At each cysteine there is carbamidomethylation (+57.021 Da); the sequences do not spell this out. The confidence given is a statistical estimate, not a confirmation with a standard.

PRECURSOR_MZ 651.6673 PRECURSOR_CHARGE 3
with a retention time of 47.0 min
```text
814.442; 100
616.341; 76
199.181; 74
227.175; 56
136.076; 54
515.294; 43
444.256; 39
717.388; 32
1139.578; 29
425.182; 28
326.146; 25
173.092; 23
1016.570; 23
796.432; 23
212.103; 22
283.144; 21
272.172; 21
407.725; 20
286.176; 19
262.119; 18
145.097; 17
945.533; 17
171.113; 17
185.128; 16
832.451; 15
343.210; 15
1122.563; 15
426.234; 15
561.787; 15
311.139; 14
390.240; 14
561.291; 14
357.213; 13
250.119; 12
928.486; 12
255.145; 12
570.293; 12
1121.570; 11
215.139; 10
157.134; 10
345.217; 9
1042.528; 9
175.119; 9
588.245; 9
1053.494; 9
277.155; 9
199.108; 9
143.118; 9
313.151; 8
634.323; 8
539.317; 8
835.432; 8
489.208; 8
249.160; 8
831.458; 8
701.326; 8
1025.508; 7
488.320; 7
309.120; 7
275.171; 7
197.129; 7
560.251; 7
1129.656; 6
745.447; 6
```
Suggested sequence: ILYFNYPNNPTTATAPR
Assignment confidence: 0.99
Modifications: none
Monoisotopic mass: 1951.9792 Da
Mass error: +0.4 ppm
Bonds covered: 13 of 16
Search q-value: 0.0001
Source protein: Aspartate aminotransferase (aspC, Q55679)
Species: Synechocystis sp.
Precursor neutral mass: 1951.980 Da
Annotation:
136.076	imm(Y)
145.097	int TA-CO
171.113	int PT-CO
173.092	int TA
175.119	y1
199.108	int PT
199.181	a2
212.103	int PN
227.175	b2
249.160	int LY-CO
255.145	y2-NH3
262.119	int FN
272.172	y2
277.155	int LY
283.144	int YF-CO
311.139	int YF
313.151	int NPT
326.146	int PNN
343.210	y3
390.240	b3
407.725	y8(2+)
425.182	int YFN
444.256	y4
489.208	int NYPN
515.294	y5
561.291	y11-H2O(2+)
570.293	y11(2+)
588.245	int YFNY
616.341	y6
634.323	b5-NH3
717.388	y7
796.432	y8-H2O
814.442	y8
928.486	y9
1025.508	b8
1042.528	y10
1121.570	y11-H2O
1122.563	y11-NH3
1139.578	y11

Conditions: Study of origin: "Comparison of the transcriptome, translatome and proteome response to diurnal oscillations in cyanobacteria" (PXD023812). Biological source: Synechocystis sp. PCC 6803 substr. GT-I. Digested with trypsin. For these measurements the instrument was Q Exactive HF and fragmentation was done by HCD.